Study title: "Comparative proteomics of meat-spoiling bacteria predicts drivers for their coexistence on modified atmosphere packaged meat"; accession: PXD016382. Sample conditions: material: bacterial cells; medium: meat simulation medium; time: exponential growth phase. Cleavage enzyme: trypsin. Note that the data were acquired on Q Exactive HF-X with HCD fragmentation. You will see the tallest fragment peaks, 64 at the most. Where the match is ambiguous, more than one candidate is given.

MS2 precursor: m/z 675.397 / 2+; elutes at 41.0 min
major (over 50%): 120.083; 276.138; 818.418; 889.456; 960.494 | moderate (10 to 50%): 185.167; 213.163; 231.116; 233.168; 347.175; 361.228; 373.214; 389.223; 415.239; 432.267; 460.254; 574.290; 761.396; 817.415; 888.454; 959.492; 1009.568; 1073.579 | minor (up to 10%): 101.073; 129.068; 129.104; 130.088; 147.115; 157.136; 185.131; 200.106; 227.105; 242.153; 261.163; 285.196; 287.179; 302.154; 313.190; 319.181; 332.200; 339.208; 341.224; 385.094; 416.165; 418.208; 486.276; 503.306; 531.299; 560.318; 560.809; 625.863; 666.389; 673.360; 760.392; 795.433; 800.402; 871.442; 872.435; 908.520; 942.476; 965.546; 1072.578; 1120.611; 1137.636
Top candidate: VLQTLEYDKIK, probability 0.90
Molecular formula: C62H104N14O19
Theoretical neutral mass: 1348.7602 Da
Precursor neutral mass: 1348.779 Da
Residues whose order the peaks leave open: Y7-I10
Fragment ions: 101.07 imm(Q); 129.10 y1-H2O; 130.09 y1-NH3; 147.12 y1; 185.17 a2; 213.16 b2; 341.22 b3; 560.32 y9-H2O^2; 560.81 y9-NH3^2; 625.86 y10^2; 666.39 y5; 795.43 y6; 908.52 y7; 1009.57 y8; 1072.58 b9-H2O; 1073.58 b9-NH3; 1120.61 y9-NH3; 1137.64 y9
Probably co-isolated: GAFLAAGSVNSPEK, charge 2, m/z 674.36; its peaks: 129.07 b2; 276.14 b3; 373.21 y3; 389.22 b4; 531.30 b6; 574.29 y5; 673.36 y6; 760.39 y7; 817.42 y8; 888.45 y9; 959.49 y10